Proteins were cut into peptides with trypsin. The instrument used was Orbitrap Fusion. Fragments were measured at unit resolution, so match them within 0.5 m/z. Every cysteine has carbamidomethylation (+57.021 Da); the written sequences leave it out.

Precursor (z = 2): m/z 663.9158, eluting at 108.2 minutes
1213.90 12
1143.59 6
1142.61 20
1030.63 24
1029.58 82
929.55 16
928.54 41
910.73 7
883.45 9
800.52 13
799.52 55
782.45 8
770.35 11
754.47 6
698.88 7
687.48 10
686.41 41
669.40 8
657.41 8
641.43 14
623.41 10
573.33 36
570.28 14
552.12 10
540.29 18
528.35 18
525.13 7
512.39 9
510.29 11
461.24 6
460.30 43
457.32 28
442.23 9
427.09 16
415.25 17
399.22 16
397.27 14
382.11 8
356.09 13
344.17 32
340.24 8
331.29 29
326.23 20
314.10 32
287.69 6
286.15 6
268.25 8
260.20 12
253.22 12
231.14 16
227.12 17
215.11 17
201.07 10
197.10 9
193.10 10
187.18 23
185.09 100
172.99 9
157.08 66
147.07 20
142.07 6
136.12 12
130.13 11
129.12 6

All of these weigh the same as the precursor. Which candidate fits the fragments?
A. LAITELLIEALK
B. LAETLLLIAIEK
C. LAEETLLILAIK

The answer is LAITELLIEALK, option A. A count of matched b and y ions gives 17 for A, 14 for B and 10 for C.

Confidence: 99%
Marked peaks: y1 at 147.07, y2 at 260.20, y3 at 331.29, y4 at 460.30, y5 at 573.33, y6 at 686.41, y6²⁺ at 344.17, y7 at 799.52, y8 at 928.54, y9 at 1029.58, y10 at 1142.61, b2 at 185.09, b4 at 399.22, b5 at 528.35, b6 at 641.43, b7 at 754.47, y1-H2O at 129.12, y1-NH3 at 130.13, y4-H2O at 442.23, y6-NH3 at 669.40, y7-NH3 at 782.45, b4-NH3 at 382.11, b5-H2O at 510.29, b6-H2O at 623.41, a2 at 157.08, y4 iso1 at 461.24, y6 iso1 at 687.48, y7 iso1 at 800.52, y8 iso1 at 929.55, y9 iso1 at 1030.63, y10 iso1 at 1143.59